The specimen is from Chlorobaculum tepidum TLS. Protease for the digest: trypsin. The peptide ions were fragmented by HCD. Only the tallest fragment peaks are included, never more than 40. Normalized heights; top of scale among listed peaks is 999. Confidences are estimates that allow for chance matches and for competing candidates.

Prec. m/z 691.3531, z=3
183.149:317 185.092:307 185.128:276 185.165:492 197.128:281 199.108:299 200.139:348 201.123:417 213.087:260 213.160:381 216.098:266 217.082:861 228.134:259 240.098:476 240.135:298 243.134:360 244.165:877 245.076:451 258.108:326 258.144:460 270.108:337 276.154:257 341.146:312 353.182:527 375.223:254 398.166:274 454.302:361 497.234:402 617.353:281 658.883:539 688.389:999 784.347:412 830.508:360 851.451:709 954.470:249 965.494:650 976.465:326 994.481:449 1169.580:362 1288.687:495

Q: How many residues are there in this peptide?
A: Its length is 18 residues.

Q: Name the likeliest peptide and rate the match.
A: {"N(deam)ETSLHTPILNYALEVEK": 0.98}

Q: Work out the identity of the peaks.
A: 217.08 is a2; 245.08 is b2; 258.14 is y2-H2O; 276.15 is y2; 375.22 is y3; 617.35 is y5; 688.39 is y6; 784.35 is b7; 851.45 is y7; 954.47 is b17-H2O²⁺; 965.49 is y8; 976.47 is b9-H2O; 994.48 is b9

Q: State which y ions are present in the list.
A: y2, y3, y5, y6, y7 and y8.

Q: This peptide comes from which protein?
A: Citrate lyase, subunit2 (CT1088, Q8KDG2), residues 514 to 531.

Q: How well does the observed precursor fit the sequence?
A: We calculate m/z 691.3564, so the error is -4.8 ppm.